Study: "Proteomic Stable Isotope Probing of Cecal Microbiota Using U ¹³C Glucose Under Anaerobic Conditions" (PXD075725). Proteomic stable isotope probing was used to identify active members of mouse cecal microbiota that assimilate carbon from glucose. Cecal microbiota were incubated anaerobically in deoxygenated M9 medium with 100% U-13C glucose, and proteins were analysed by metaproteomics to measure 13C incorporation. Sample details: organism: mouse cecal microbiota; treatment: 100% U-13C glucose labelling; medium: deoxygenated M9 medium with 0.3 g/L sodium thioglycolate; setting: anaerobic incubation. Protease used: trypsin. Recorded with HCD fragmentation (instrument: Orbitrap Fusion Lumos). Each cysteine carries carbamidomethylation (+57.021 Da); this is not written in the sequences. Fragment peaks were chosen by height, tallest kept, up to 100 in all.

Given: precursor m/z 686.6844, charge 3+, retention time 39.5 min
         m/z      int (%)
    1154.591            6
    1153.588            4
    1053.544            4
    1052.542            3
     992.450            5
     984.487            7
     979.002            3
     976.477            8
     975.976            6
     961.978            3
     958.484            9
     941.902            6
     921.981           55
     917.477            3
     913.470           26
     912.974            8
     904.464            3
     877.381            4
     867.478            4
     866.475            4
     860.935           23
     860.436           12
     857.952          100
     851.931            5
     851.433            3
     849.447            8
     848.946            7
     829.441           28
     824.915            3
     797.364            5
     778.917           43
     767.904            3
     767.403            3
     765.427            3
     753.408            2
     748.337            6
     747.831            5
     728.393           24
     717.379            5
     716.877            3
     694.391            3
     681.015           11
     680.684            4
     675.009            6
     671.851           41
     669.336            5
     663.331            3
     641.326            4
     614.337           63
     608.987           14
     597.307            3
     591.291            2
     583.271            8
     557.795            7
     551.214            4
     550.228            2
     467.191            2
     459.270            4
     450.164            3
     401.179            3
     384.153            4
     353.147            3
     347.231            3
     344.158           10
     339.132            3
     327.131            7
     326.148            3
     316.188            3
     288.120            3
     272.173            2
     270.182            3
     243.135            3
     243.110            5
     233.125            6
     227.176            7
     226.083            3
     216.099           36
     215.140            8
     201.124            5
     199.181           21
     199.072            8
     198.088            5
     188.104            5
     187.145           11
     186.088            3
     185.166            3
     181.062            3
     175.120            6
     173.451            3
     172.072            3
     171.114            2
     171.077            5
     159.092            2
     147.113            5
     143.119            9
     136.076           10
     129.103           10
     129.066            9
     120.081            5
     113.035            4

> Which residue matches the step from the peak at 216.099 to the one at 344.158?
The difference is 128.059, which corresponds to glutamine (Q), residue mass 128.059.

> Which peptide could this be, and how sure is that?
TNQGTTIDLRPICEVGQR (near certain, 99%)

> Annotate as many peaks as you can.
857.952 is y15++, 614.337 is y10++, 921.981 is y16++, 778.917 is y13++, 671.851 is y11++, 216.099 is b2+, 829.441 is y14++, 913.470 is y16-NH3++, 728.393 is y12++, 681.015 is precursor-NH3+++, 187.145 is int(TI-CO), 344.158 is b3+, 958.484 is y8+, 849.447 is y15-H2O++ 13C, 199.072 is b2-NH3+, 912.974 is y16-H2O++, 215.140 is int(TI), 327.131 is b3-NH3+, 557.795 is y9++, 848.946 is y15-H2O++, 175.120 is y1+, 748.337 is y6+, 188.104 is a2+, 198.088 is b2-H2O+, 243.110 is int(NQ), 459.270 is y4+, 384.153 is b4-NH3+, 680.684 is precursor-H2O+++, 326.148 is b3-H2O+, 316.188 is int(TTI), 401.179 is b4+, 979.002 is y17++, 663.331 is y11-NH3++, 186.088 is int(QG)